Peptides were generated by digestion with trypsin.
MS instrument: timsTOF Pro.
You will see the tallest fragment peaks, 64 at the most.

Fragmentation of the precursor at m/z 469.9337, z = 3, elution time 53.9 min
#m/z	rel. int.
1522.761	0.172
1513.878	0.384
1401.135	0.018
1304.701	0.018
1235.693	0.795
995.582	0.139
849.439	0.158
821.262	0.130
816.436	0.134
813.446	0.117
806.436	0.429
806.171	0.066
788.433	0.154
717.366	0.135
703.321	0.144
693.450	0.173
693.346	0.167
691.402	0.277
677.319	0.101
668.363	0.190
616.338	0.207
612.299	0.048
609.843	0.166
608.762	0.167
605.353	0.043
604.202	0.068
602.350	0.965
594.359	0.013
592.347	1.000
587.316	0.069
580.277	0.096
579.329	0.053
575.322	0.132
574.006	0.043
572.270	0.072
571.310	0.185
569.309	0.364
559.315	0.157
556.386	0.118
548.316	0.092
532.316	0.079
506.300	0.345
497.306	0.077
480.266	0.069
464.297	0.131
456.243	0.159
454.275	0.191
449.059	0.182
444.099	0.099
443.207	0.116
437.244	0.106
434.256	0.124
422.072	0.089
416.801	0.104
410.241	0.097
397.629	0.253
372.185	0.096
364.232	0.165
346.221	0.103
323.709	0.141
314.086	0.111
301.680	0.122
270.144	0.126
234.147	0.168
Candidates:
1. IIHIDVDPASISK	very strong
Modified residues: none | Molecular formula: C63H106N16O20 | Calculated mass: 1406.7769 Da | Share of listed intensity explained: 35% | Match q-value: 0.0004
Peak assignments:
mz,ion
234.147,y2
301.680,y6^2
346.221,b3-H2O
364.232,b3
434.256,y4
456.243,internal PASIS
592.347,b5
602.350,y6
691.402,b6
717.366,y7
788.433,b7-H2O
806.436,b7
816.436,y8